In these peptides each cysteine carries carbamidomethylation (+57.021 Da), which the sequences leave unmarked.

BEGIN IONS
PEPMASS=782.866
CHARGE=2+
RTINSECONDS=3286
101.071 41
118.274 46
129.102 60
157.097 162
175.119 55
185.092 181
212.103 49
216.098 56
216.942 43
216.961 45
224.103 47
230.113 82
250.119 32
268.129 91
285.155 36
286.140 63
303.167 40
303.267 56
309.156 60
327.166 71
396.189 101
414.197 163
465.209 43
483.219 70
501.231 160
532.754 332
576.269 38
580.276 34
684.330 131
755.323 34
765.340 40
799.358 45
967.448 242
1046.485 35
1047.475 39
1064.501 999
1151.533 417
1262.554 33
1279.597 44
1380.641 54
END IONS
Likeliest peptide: SPTQSPPADTSFSSR
Conf.: 0.99
Modified residues: none
Calculated monoisotopic mass: 1563.7165 Da
Bond coverage: 8 of 14
Source protein: Regulating synaptic membrane exocytosis protein 1 (RIMS1, Q86UR5)
Protein positions: 1252-1266
Species: Homo sapiens
Observed mass: 1563.717 Da
Order taken from the database: S1-P2, P7-A8, T10-S14
Explained peaks: 175.119 -> y1, 684.330 -> y6, 799.358 -> y7, 967.448 -> y9, 1064.501 -> y10, 532.754 -> y10++, 1151.533 -> y11, 576.269 -> y11++, 1279.597 -> y12, 1380.641 -> y13, 185.092 -> b2, 286.140 -> b3, 414.197 -> b4, 501.231 -> b5, 1046.485 -> y10-H2O, 1047.475 -> y10-NH3, 1262.554 -> y12-NH3, 268.129 -> b3-H2O, 396.189 -> b4-H2O, 483.219 -> b5-H2O, 580.276 -> b6-H2O, 157.097 -> a2, 212.103 -> int. TQ-H2O, 216.098 -> int. QS, 230.113 -> int. TQ, 309.156 -> int. PTQ-H2O, 327.166 -> int. PTQ, 101.071 -> imm Q

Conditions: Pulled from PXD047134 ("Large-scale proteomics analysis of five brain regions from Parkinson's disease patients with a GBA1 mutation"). The sample analysed here came from Homo sapiens. Experimental condition: material: brain tissue; clinical group: idiopathic Parkinson's disease. Protein cleavage by trypsin. The mass spectrometer used was Q Exactive HF, with HCD as the fragmentation method.